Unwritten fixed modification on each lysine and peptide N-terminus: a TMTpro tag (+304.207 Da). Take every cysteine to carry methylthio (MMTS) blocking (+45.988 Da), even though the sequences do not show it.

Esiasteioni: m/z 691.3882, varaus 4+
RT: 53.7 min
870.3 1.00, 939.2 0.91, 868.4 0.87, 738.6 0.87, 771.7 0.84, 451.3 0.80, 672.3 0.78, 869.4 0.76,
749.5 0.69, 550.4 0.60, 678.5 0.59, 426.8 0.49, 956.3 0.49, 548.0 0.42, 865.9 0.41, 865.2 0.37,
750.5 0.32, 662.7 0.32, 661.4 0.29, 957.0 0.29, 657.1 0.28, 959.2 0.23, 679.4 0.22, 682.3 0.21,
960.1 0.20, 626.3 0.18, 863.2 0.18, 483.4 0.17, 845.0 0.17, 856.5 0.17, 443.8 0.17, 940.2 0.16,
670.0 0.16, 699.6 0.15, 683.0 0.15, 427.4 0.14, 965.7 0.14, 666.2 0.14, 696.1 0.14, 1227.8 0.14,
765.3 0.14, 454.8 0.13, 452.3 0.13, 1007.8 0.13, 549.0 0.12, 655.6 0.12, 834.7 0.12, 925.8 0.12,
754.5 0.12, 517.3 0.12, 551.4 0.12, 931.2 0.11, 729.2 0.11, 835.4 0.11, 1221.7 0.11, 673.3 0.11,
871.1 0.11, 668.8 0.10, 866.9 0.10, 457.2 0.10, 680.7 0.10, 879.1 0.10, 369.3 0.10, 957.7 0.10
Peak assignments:
- y1 +K, 451.3
- y2 +V, 550.4
- y3 +Q, 678.5
- y4 +A, 749.5
- y5^2 +H, 443.8
- y14^2, 956.3
- b1^2 +K, 369.3
- b2^2 +D, 426.8
- b3 +I, 965.7
- b3^2, 483.4
- b4^2 +E, 548.0
- b7^2 +TTT, 699.6
- b10^2 +MSN, 865.9
- b11^2 +F, 939.2
- b12^2 +H, 1007.8
- b12^3, 672.3
- b14^3 +AQ, 738.6
- b15^3 +V, 771.7
- y3-NH3, 661.4
- b10-H2O^2, 856.5
- y1 13C, 452.3
- y2 13C, 551.4
- y3 13C, 679.4
- y4 13C, 750.5
Best hit: KDIETTTMSNFHAQVK - 0.99
Modified residues: only the fixed ones | Formula: C103[13C]21H203N25[15N]6O36S | Calculated monoisotopic mass: 2761.5254 Da | Mass error: -0.6 ppm | Matched intensity: 54% | Backbone bonds with an ion: 11 of 15 | Source protein: Lysine-specific demethylase RSBN1L (RSBN1L, Q6PCB5) | Location: 435-450 | Precursor neutral mass: 2761.524 Da | Order not fixed by the main ion series: M8-N10

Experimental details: Sample from Homo sapiens. Sample details: strain: neuroblastoma cell line expressing inducible ALK-BirA*; material: cells; extract: streptavidin pull-down of biotinylated proteins. Proteins were proteolysed with trypsin. Fragmentation: CID; instrument: Orbitrap Fusion Lumos. Fragment m/z values are accurate only to about 0.5.